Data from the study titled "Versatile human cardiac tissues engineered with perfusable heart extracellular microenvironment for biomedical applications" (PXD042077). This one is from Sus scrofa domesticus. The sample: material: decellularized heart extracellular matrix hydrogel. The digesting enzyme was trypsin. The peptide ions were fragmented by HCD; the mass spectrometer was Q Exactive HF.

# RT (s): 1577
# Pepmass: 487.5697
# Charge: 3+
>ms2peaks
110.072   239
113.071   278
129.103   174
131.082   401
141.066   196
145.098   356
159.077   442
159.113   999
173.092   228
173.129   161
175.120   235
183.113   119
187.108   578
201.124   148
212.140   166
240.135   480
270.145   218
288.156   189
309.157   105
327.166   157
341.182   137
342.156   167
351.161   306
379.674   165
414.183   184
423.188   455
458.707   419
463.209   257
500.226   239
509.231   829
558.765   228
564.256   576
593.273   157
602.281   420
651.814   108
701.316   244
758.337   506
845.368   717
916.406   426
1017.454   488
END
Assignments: y1 +R 175.120, y3 +C[+57.0215]Q 463.209, y4 +T 564.256, y5 +H 701.316, y5^2 351.161, y6 +G 758.337, y6^2 379.674, y7 +S 845.368, y7^2 423.188, y8 +A 916.406, y8^2 458.707, y9 +T 1017.454, y9^2 509.231, y10^2 +V 558.765, y11^2 +S 602.281, y12^2 +V 651.814, b2 +GT 159.077, y5-18^2 342.156, y7-18^2 414.183, y9-18^2 500.226, y11-18^2 593.273, b2-18 141.066, b3-18 240.135, b4-18 327.166, a2 131.082, internal TA-28 145.098, internal VS-28 159.113, internal TA 173.092, internal TV-28 173.129, internal TV-18 183.113, internal VS 187.108, internal TV 201.124, internal TVS-18 270.145, internal TVS 288.156, imm. H 110.072
First choice: GTVSVTASGHTC[+57.0215]QR
Confidence: 99%
Molecular formula: C57H97N21O22S
Theoretical neutral mass: 1459.6838 Da
Explained intensity: 93%